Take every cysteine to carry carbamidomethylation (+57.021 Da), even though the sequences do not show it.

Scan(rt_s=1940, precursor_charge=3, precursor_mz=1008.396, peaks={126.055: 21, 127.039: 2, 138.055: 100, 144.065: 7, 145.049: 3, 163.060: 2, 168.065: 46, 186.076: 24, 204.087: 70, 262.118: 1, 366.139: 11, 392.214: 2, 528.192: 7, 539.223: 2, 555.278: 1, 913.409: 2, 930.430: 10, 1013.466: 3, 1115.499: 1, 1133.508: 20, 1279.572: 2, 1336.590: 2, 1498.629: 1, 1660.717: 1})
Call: NFN[Glycan:HexNAc4Hex7Fuc1]YSASK, probability 90%
Modified residues: an N-glycan of composition HexNAc4Hex7Fuc1 on N3
Elemental formula: C121H191N15O73
Theoretical neutral mass: 3022.1695 Da
Bonds covered: 3 of 7
Neutral mass: 3022.166 Da
Peak identities: 138.055 (oxonium HexNAc fragment); 144.065 (oxonium HexNAc fragment); 168.065 (oxonium HexNAc-2H2O); 186.076 (oxonium HexNAc-H2O); 204.087 (oxonium HexNAc); 262.118 (b2); 366.139 (oxonium HexHexNAc); 392.214 (y4); 528.192 (oxonium Hex2HexNAc); 539.223 (b4); 555.278 (y5); 930.430 (Y0); 1133.508 (Y1); 1279.572 (Y1+Fuc); 1336.590 (Y2); 1498.629 (Y3); 1660.717 (Y4)

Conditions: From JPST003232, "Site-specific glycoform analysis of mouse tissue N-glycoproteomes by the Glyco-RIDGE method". This one is from Mus musculus. Recorded for this sample: material: pancreas. Digestion was done with trypsin. These spectra were measured on LTQ Orbitrap Velos.